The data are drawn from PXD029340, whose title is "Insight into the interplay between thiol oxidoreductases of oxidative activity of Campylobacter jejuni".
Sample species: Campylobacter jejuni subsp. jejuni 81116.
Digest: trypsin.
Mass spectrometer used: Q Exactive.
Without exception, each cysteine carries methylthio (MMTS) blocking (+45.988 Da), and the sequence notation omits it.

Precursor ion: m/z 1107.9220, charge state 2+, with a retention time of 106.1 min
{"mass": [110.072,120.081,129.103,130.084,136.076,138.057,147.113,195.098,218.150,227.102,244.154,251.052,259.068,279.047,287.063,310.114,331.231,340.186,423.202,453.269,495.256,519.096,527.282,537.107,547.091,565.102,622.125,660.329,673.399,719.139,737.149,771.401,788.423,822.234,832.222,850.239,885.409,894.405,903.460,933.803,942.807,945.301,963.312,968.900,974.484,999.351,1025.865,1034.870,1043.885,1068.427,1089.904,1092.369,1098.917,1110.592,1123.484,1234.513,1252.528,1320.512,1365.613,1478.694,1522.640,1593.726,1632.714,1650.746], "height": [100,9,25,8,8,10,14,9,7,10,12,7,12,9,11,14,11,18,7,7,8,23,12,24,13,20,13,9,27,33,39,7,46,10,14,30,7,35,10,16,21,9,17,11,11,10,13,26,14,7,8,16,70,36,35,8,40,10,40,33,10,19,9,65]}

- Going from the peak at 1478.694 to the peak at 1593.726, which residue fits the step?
  The step is 115.032; aspartate (D) has residue mass 115.027 and matches it.

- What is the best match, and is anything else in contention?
  ECCHGDLLECADDRADLAK, high, 99%

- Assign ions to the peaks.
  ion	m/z
H immonium	110.072
y1-H2O	129.103
y1-NH3	130.084
y1	147.113
y2	218.150
a2	251.052
CH-CO internal	259.068
b2	279.047
CH internal	287.063
HGD internal	310.114
y3	331.231
a4	537.107
b4-H2O	547.091
b4	565.102
b5	622.125
y6	673.399
b6-H2O	719.139
b6	737.149
y7-NH3	771.401
y7	788.423
a7	822.234
b7-H2O	832.222
b7	850.239
y16-H2O++	885.409
y16++	894.405
y8	903.460
b16-H2O++	933.803
b16++	942.807
b8-H2O	945.301
b8	963.312
y17++	968.900
y9	974.484
b17++	999.351
b18-H2O++	1025.865
b18++	1034.870
b9	1092.369
parent-H2O++	1098.917
y10	1123.484
y11-H2O	1234.513
y11	1252.528
y12	1365.613
y13	1478.694
y14	1593.726
y15-H2O	1632.714
y15	1650.746

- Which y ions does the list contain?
  y1, y2, y3, y6, y7, y8, y9, y10, y11, y12, y13, y14, y15, y16 and y17.

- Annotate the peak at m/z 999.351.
  The peak at m/z 999.351 is the ion b17++, which here means the first 17 residues (ECCHGDLLECADDRADL), charge 2+.

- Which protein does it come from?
  Albumin (ALB, P02769, Bos taurus), residues 267 to 285; the same sequence is also encoded elsewhere (other genes: 1).

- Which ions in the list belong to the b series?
  b2, b4, b5, b6, b7, b8, b9, b16, b17 and b18.